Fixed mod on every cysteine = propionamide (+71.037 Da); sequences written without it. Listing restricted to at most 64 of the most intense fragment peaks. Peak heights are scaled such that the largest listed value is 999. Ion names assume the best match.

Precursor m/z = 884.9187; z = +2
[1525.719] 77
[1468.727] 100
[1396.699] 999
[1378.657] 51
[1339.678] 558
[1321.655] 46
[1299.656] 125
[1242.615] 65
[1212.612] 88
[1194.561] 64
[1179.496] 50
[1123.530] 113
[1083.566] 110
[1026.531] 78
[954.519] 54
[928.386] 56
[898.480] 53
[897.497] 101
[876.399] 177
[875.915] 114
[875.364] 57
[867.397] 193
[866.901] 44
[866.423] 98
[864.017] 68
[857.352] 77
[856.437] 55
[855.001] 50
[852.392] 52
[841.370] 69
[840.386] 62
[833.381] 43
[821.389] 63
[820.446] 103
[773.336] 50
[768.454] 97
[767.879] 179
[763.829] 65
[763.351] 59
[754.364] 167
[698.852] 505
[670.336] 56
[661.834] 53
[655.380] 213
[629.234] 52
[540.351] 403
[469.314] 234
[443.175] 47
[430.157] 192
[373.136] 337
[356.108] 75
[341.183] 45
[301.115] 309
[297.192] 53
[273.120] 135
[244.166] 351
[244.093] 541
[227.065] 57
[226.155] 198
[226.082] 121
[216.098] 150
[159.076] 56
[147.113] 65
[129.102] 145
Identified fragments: none made
Peptide: none found
Observed mass: 1767.823 Da

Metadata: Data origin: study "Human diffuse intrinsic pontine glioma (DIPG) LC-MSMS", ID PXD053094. The material is from Homo sapiens. The study examines how H3.3K27M oncohistones drive CREB5/ID1 expression to sustain stem-like states in diffuse intrinsic pontine glioma cells, and how CREB5 cooperates with BRG1. Flag-tag immunoprecipitation coupled with mass spectrometry was used to identify interaction partners of a Flag-tagged bait, compared with an empty-vector control. Recorded for this sample: material: anti-Flag immunoprecipitate from whole-cell lysate; extract: Flag affinity pull-down, SDS-PAGE gel bands. For digestion, trypsin was used. Mass spectrometer Q Exactive HF, fragmentation HCD.